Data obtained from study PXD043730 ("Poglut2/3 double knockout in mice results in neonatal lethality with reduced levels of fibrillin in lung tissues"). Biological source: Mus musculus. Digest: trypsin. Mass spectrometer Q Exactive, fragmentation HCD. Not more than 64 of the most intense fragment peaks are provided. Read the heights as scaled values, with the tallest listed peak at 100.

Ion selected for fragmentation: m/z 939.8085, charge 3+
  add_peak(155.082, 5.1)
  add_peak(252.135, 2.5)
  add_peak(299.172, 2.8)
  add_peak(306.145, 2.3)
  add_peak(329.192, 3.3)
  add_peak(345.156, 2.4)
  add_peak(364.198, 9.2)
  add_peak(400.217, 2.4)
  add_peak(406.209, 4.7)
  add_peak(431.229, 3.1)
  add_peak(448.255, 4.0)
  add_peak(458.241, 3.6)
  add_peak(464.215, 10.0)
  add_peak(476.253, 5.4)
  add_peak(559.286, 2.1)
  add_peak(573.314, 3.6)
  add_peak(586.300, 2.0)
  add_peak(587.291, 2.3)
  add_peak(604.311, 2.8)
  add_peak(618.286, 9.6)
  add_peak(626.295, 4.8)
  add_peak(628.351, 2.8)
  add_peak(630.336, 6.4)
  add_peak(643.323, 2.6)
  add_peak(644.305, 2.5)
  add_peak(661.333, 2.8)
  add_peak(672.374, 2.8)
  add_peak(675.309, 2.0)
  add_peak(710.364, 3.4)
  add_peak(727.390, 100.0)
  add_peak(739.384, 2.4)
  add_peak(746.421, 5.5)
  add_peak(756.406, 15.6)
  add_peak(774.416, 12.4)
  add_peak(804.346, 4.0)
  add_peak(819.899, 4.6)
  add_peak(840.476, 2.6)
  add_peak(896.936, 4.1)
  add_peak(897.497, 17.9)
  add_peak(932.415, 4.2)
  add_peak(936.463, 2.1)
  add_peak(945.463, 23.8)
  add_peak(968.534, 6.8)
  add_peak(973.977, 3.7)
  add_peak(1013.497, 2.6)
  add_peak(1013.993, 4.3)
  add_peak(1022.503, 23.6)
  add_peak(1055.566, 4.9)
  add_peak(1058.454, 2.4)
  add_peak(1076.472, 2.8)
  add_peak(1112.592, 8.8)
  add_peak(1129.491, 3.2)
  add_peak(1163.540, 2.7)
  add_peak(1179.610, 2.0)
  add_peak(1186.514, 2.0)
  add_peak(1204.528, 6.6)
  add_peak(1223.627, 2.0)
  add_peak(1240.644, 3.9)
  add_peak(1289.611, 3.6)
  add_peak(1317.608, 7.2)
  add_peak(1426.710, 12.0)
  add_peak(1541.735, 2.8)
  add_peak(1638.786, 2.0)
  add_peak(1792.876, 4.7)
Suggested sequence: GFTGLQGLPGPPGPN[+0.9840]GEQGSAGIPGPFGPR - 98%
Modified residues: deamidation on N15 | Molecular formula: C126H189N35O39 | Precursor mass error: +5.5 ppm | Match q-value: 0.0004 | Protein match: Collagen alpha-2(V) chain (Col5a2, Q3U962) | Organism: Mus musculus | Stretches of unproven order: G1-T3, G4-L5, P12-G13, G16-E17, P26-F27, G28-R30
Annotated peaks:
  add_peak(155.082, 5.1) "internal PG"
  add_peak(252.135, 2.5) "internal PGP"
  add_peak(299.172, 2.8) "internal GLQ"
  add_peak(306.145, 2.3) "b3+"
  add_peak(329.192, 3.3) "y3+"
  add_peak(345.156, 2.4) "b4-H2O+"
  add_peak(364.198, 9.2) "y7++"
  add_peak(400.217, 2.4) "internal TGLQ"
  add_peak(406.209, 4.7) "internal PGPPG"
  add_peak(431.229, 3.1) "unknown"
  add_peak(448.255, 4.0) "a5+"
  add_peak(458.241, 3.6) "b5-H2O+"
  add_peak(464.215, 10.0) "internal PPGPN[+0.9840]"
  add_peak(476.253, 5.4) "b5+"
  add_peak(559.286, 2.1) "unknown"
  add_peak(573.314, 3.6) "y5+"
  add_peak(586.300, 2.0) "b6-H2O+"
  add_peak(587.291, 2.3) "unknown"
  add_peak(604.311, 2.8) "b6+"
  add_peak(618.286, 9.6) "unknown"
  add_peak(626.295, 4.8) "unknown"
  add_peak(628.351, 2.8) "unknown"
  add_peak(630.336, 6.4) "y6+"
  add_peak(643.323, 2.6) "b7-H2O+"
  add_peak(644.305, 2.5) "b7-NH3+"
  add_peak(661.333, 2.8) "b7+"
  add_peak(672.374, 2.8) "unknown"
  add_peak(675.309, 2.0) "unknown"
  add_peak(710.364, 3.4) "y7-NH3+"
  add_peak(727.390, 100.0) "y7+"
  add_peak(739.384, 2.4) "unknown"
  add_peak(746.421, 5.5) "a8+"
  add_peak(756.406, 15.6) "b8-H2O+"
  add_peak(774.416, 12.4) "b8+"
  add_peak(804.346, 4.0) "unknown"
  add_peak(819.899, 4.6) "y17++"
  add_peak(840.476, 2.6) "y8+"
  add_peak(896.936, 4.1) "y19++"
  add_peak(897.497, 17.9) "y9+"
  add_peak(932.415, 4.2) "unknown"
  add_peak(936.463, 2.1) "y20-H2O++"
  add_peak(945.463, 23.8) "y20++"
  add_peak(968.534, 6.8) "y10+"
  add_peak(973.977, 3.7) "y21++"
  add_peak(1013.497, 2.6) "y22-H2O++"
  add_peak(1013.993, 4.3) "y22-NH3++"
  add_peak(1022.503, 23.6) "y22++"
  add_peak(1055.566, 4.9) "y11+"
  add_peak(1058.454, 2.4) "unknown"
  add_peak(1076.472, 2.8) "unknown"
  add_peak(1112.592, 8.8) "y12+"
  add_peak(1129.491, 3.2) "unknown"
  add_peak(1163.540, 2.7) "unknown"
  add_peak(1179.610, 2.0) "b13+"
  add_peak(1186.514, 2.0) "unknown"
  add_peak(1204.528, 6.6) "unknown"
  add_peak(1223.627, 2.0) "y13-NH3+"
  add_peak(1240.644, 3.9) "y13+"
  add_peak(1289.611, 3.6) "unknown"
  add_peak(1317.608, 7.2) "unknown"
  add_peak(1426.710, 12.0) "y15+"
  add_peak(1541.735, 2.8) "y16+"
  add_peak(1638.786, 2.0) "y17+"
  add_peak(1792.876, 4.7) "y19+"